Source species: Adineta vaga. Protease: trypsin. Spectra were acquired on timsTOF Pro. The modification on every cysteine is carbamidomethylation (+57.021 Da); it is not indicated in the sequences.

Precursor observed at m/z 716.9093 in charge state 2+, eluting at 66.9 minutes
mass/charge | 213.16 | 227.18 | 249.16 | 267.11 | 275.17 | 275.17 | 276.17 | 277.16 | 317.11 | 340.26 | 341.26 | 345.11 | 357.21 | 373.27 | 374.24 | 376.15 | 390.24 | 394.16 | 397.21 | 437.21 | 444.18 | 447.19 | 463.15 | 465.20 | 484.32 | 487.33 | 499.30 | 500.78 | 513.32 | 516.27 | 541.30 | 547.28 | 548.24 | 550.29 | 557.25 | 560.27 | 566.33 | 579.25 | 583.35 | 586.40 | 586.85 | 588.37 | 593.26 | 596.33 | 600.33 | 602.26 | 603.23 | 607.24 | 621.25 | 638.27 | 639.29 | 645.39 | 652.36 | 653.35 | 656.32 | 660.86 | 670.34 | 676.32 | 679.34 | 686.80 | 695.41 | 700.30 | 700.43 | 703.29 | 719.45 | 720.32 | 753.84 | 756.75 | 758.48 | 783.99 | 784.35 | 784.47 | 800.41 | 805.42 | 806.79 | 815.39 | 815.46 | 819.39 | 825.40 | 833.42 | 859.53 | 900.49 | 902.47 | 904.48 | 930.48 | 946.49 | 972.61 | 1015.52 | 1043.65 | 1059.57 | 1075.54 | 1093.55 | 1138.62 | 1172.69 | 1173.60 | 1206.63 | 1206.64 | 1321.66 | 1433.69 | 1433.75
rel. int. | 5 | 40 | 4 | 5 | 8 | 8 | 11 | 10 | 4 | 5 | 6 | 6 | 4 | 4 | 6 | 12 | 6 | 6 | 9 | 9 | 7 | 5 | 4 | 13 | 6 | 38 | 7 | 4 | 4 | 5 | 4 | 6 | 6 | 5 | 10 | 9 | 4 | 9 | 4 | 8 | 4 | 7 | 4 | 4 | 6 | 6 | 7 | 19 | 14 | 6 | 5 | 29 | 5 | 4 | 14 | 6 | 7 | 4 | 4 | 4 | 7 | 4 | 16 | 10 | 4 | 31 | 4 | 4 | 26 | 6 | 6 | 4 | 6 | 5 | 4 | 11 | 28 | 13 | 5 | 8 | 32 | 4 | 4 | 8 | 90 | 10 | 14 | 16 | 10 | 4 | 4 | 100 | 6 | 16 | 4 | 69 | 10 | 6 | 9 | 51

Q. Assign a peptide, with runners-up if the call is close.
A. LLLYDDNVLVQK, 0.99

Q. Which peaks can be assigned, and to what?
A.
* 227.18 = b2
* 275.17 = y2
* 340.26 = b3
* 345.11 = DDN internal
* 357.21 = y3-17
* 374.24 = y3
* 390.24 = LLY internal
* 444.18 = DDNV internal
* 487.33 = y4
* 547.28 = y9^2
* 586.40 = y5
* 600.33 = b5-18
* 700.43 = y6
* 815.46 = y7
* 930.48 = y8
* 946.49 = b8
* 1059.57 = b9
* 1075.54 = y9-18
* 1093.55 = y9
* 1206.63 = y10